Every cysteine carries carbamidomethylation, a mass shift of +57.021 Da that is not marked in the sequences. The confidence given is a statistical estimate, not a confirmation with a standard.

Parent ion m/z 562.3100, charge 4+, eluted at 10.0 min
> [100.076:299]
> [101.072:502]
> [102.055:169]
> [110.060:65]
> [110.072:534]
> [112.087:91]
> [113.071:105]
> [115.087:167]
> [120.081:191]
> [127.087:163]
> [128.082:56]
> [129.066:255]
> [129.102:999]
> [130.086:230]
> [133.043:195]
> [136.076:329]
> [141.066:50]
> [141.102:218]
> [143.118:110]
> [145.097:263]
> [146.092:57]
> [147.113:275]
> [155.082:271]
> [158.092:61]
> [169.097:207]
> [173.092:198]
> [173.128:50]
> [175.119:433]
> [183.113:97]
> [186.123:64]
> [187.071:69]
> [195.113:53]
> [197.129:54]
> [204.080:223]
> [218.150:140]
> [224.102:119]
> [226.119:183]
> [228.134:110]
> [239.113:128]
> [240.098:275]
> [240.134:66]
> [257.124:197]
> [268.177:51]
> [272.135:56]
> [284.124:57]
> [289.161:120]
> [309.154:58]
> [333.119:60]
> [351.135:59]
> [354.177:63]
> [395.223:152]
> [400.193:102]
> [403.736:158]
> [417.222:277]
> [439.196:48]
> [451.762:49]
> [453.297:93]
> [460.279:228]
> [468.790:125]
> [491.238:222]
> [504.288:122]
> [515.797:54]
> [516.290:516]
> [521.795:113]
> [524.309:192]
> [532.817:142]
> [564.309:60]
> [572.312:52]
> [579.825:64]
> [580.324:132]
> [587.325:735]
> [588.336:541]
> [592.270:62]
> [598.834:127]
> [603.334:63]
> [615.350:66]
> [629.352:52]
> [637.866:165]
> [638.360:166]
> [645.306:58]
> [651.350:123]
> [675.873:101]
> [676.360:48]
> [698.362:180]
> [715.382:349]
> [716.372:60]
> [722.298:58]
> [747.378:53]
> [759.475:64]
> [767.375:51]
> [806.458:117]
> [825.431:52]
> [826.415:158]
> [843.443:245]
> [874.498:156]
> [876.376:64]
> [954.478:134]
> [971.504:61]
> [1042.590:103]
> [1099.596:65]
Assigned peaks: 101.072 Imm-Q, 112.087 Imm-R-NH3, 158.092 y1-NH3, 175.119 y1, 268.177 b2-NH3, 272.135 y2-NH3, 289.161 y2, 354.177 int PQQ, 395.223 b7-NH3²⁺, 400.193 y3-NH3, 403.736 b7²⁺, 417.222 y3, 451.762 b8-NH3²⁺, 453.297 b4, 460.279 b8²⁺, 515.797 b9-NH3²⁺, 516.290 y4, 524.309 b9²⁺, 579.825 b10-NH3²⁺, 580.324 b10-NH3²⁺ isotope, 587.325 y5, 588.336 b10²⁺, 629.352 b11-NH3²⁺, 637.866 b11²⁺, 698.362 y6-NH3, 715.382 y6, 806.458 b7, 826.415 y7-NH3, 843.443 y7, 954.478 y8-NH3, 971.504 y8
Suggested sequence: KRPAPQQIQQVQQQAVQNR as its M+1 isotope, moderate; else KRPAPQQIQQVQ[Deamidated]QQAVQNR, very low
Species: Homo sapiens

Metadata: Species: Homo sapiens. Experimental condition: material: primary fibroblasts; treatment: untreated control; extract: nuclear protein fraction; method: LC-MS/MS Q Exactive, data-dependent, label-free. Enzymatic digestion was performed using trypsin. Ions fragmented via HCD.